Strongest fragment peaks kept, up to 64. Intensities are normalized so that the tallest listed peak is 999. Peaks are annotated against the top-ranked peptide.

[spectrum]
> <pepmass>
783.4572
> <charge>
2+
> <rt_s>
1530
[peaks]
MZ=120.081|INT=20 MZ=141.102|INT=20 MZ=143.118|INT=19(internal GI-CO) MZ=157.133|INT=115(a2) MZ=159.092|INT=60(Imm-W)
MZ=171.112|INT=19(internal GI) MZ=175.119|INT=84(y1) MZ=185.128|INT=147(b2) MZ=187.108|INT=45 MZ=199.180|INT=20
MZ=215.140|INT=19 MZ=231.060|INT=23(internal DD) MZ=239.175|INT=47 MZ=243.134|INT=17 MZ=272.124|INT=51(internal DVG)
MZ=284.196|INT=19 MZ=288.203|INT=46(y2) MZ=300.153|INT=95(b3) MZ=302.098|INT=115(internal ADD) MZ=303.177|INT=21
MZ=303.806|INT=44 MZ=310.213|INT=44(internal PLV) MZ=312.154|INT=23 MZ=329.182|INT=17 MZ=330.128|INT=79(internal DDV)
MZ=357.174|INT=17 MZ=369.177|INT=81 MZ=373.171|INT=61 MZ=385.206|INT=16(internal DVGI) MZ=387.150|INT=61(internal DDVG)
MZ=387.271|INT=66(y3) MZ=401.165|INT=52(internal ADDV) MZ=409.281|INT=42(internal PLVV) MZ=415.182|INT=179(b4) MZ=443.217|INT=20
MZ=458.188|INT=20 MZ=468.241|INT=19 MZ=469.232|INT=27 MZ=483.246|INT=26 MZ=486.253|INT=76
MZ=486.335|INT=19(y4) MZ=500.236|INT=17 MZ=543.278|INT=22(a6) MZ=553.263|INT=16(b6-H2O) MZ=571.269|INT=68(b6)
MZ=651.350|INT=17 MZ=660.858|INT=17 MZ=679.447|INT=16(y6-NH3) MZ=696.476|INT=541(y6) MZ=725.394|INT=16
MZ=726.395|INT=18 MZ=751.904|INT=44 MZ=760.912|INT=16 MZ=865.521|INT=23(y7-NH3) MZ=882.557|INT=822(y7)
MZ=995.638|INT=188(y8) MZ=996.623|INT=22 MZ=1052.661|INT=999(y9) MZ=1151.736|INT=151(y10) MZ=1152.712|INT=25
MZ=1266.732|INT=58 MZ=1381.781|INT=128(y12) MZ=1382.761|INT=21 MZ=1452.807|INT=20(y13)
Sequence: LADDVGIWPLVVIR
Confidence: 0.99
Elemental formula: C74H120N18O19
Calculated mass: 1564.8977 Da
Precursor mass error: +1.4 ppm
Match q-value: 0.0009
From protein: Protein YrdA (yrdA, P0A9W9)
Protein's organism: Escherichia coli

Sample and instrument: Sample species: Escherichia coli. Sample details: strain: JW0336 (Keio collection, lacI deletion); material: affinity-purified Pdu microcompartments; treatment: L-arabinose induction; dose: 0.4% L-arabinose; time: 1 h induction; medium: M9 minimal medium with 0.2% glucose; extract: SDS-PAGE gel band tryptic digest; method: nanoLC C18, solariX XR FT-ICR, HCD MS/MS. The digestion used trypsin. Fragmentation was done with HCD.